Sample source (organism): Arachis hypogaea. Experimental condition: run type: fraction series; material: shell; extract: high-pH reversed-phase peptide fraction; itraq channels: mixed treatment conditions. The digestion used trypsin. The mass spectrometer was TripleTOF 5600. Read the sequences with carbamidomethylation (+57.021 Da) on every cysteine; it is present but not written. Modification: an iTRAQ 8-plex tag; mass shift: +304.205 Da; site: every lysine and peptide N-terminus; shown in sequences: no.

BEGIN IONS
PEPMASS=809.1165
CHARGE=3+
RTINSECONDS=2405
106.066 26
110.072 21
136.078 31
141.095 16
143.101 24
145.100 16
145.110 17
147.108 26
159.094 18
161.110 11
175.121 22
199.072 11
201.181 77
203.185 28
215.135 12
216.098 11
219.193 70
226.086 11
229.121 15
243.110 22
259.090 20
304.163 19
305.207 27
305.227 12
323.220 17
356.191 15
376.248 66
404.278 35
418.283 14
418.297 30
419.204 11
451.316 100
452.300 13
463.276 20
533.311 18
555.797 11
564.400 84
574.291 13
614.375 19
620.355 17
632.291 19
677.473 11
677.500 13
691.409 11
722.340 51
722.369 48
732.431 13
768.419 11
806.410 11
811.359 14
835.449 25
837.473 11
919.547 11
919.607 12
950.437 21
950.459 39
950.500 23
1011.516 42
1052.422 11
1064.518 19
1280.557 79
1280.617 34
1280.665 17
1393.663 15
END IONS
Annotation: internal INQ = 356.191; b1 = 376.248; y1 = 451.316; b2 = 463.276; y2 = 564.400; y3 = 677.473; b5 = 722.369; b6 = 835.449; b7 = 950.459; b8 = 1064.518; b11 = 1393.663
First choice: ASSGDLDNTDIINQILK 99%
Modifications: only the fixed ones
Calculated monoisotopic mass: 2424.3321 Da
Explained intensity: 28%
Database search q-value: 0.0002
Order not fixed by the main ion series: S3-D5, T9-I11, I12-Q14